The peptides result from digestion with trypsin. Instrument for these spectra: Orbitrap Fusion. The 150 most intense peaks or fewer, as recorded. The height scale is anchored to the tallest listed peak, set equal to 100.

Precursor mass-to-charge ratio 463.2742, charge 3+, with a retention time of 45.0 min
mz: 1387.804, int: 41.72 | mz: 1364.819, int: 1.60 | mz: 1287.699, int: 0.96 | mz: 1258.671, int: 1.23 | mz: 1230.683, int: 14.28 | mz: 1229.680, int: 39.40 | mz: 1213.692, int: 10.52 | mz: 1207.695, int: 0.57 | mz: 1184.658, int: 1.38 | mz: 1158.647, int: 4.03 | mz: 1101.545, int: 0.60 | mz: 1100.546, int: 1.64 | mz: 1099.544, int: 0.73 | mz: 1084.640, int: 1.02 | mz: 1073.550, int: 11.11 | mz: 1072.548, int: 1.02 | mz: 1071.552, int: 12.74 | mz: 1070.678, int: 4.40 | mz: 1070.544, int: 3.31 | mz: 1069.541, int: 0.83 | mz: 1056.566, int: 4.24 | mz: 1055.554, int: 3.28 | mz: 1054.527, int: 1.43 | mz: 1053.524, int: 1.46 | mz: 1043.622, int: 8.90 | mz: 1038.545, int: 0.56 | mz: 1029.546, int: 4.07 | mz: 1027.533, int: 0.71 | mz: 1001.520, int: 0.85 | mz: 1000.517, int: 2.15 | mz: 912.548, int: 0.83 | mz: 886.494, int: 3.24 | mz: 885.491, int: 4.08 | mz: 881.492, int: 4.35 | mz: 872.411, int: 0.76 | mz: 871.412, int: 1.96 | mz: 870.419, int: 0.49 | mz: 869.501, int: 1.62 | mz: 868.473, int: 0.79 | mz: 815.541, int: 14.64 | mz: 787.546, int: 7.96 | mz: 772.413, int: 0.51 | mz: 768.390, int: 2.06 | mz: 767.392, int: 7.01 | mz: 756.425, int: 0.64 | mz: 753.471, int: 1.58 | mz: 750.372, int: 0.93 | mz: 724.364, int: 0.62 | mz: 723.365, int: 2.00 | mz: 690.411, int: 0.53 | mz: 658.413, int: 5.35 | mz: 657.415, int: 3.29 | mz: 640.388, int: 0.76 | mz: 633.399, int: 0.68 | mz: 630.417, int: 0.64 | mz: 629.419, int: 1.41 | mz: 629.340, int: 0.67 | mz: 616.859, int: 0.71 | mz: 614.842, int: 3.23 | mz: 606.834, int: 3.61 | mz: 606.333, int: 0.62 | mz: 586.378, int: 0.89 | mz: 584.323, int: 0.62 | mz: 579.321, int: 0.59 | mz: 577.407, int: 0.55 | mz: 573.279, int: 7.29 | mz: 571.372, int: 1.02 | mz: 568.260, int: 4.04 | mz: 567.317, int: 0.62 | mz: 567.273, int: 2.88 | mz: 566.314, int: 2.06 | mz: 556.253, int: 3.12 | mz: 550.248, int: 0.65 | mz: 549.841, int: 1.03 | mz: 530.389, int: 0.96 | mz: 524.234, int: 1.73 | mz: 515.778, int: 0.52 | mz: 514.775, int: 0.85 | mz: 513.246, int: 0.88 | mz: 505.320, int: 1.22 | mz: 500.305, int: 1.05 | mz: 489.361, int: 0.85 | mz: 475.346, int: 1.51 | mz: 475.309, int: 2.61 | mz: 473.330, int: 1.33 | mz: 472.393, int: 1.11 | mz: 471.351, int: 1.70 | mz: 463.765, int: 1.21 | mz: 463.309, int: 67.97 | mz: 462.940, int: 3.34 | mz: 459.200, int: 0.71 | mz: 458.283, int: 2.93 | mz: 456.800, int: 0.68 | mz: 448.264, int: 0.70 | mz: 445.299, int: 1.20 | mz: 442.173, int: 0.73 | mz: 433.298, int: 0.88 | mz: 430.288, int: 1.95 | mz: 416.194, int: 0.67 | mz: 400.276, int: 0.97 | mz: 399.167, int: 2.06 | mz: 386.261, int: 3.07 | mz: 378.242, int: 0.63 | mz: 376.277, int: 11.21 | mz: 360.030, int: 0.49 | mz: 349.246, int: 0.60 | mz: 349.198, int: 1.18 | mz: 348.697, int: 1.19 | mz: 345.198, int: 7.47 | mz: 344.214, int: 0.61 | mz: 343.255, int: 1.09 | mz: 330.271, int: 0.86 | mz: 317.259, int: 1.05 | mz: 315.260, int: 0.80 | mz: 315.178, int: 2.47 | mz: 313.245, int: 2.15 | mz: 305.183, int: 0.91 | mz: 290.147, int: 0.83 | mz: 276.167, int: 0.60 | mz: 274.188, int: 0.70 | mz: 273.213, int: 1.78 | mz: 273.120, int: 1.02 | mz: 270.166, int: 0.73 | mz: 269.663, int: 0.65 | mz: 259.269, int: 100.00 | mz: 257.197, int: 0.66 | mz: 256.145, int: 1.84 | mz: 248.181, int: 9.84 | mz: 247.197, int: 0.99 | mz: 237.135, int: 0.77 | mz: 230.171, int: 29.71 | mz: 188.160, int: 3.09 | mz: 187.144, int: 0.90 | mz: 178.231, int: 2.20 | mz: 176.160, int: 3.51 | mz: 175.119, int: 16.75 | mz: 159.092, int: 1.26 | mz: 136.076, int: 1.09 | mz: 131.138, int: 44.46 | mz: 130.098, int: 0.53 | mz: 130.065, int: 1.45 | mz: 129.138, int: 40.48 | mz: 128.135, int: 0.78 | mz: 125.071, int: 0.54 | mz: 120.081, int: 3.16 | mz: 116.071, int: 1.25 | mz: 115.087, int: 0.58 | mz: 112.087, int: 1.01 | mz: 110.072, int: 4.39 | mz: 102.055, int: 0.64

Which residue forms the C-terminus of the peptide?
R, that is, arginine.

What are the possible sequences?
1. [+229.1629]-N[+0.9840]LK[+229.1629]PWDR (confidence 95%)

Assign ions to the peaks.
112.087 -> Imm-R-NH3; 128.135 -> tag reporter; 129.138 -> tag reporter; 131.138 -> tag reporter; 159.092 -> Imm-W; 175.119 -> y1+; 230.171 -> whole tag; 273.120 -> y2-NH3+; 290.147 -> y2+; 345.198 -> b1+; 430.288 -> a2+; 456.800 -> b4++; 458.283 -> b2+; 459.200 -> y3-NH3+; 549.841 -> b5++; 556.253 -> y4-NH3+; 573.279 -> y4+; 787.546 -> a3+; 815.541 -> b3+; 1043.622 -> y6+; 1213.692 -> b6+; 1387.804 -> prec+